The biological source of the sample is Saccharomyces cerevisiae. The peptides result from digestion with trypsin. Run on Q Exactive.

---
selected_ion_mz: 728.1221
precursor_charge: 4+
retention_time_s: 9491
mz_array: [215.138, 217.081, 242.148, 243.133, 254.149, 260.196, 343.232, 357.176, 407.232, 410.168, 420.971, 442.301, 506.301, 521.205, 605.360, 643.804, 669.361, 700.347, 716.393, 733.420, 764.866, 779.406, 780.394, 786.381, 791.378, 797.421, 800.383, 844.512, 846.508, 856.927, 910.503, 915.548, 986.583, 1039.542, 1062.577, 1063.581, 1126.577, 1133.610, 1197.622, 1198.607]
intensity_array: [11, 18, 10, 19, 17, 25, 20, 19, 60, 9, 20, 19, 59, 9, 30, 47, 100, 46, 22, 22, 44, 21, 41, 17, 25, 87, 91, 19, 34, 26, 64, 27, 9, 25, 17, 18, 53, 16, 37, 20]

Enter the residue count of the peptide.
It contains 25 residues.

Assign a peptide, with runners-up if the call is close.
EGKKPM[+15.9949]NEIENLEALASEIQYVM[+15.9949]LK (0.99)

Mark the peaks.
internal-EI-CO (215.138), internal-SE (217.081), internal-IQ (242.148), internal-EI (243.133), y_2+ (260.196), y_3-CH4SO+ (343.232), internal-NEI (357.176), y_3+ (407.232), y_4-CH4SO+ (442.301), y_4+ (506.301), y_5-CH4SO+ (605.360), b_11++ (643.804), y_5+ (669.361), b_12++ (700.347), y_6-CH4SO+ (733.420), b_13++ (764.866), y_6-NH3+ (780.394), b_14-H2O++ (791.378), y_6+ (797.421), b_14++ (800.383), y_7-CH4SO+ (846.508), b_15++ (856.927), y_7+ (910.503), y_8+ (1039.542), y_9-CH4SO+ (1062.577), y_9-CH4SO+ 13C (1063.581), y_9+ (1126.577), y_10-CH4SO+ (1133.610), y_10+ (1197.622)

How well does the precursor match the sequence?
Theory gives m/z 728.1213; the error is then +1.1 ppm.

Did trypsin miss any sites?
1, located after K3.